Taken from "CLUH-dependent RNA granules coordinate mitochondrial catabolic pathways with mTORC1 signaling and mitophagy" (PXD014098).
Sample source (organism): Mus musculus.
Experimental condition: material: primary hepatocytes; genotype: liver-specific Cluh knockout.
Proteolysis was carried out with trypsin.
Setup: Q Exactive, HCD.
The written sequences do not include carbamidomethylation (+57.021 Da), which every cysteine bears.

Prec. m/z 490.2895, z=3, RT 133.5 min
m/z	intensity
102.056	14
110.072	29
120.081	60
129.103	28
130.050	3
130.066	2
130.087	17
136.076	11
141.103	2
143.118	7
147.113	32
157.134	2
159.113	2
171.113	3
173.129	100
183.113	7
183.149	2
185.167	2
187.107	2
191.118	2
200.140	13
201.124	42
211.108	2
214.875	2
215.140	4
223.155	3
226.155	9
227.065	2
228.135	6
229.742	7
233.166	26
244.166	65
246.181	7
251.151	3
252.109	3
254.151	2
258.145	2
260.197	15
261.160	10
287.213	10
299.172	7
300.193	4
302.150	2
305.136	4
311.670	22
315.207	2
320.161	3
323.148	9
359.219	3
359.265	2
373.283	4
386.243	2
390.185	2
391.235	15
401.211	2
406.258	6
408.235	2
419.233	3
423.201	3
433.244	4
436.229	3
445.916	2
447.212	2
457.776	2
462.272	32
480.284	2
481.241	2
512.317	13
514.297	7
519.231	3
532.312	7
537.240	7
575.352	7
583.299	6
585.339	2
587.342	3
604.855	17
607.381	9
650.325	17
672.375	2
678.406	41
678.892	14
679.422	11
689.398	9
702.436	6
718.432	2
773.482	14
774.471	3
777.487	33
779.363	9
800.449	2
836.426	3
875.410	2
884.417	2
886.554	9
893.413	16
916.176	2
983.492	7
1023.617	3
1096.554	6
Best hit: LFGQHLATEVILK
Probability: 0.99
Mods: none
Elemental formula: C69H113N17O18
Intensity explained: 31%
Bond coverage: 8 of 12
Source protein: Torsin-1B (Tor1b, Q9ER41)
Location: 76-88
Annotated peaks:
120.081 imm(F)
147.113 y1
110.072 imm(H)
129.103 y1-H2O
233.166 a2
130.087 y1-NH3
604.855 y11++
260.197 y2
102.056 imm(E)
773.482 y7
512.317 y9++
261.160 b2
323.148 internal GQH
886.554 y8
702.436 y6
583.299 b5
373.283 y3
1023.617 y9
436.229 internal GQHL
Looks chimeric with: DGIHNLENIAFPK (3+), giving y2 244.166, y3 391.235, b4 423.201, y4 462.272, b5 537.240, y5 575.352, b6 650.325, y6 689.398, b8 893.413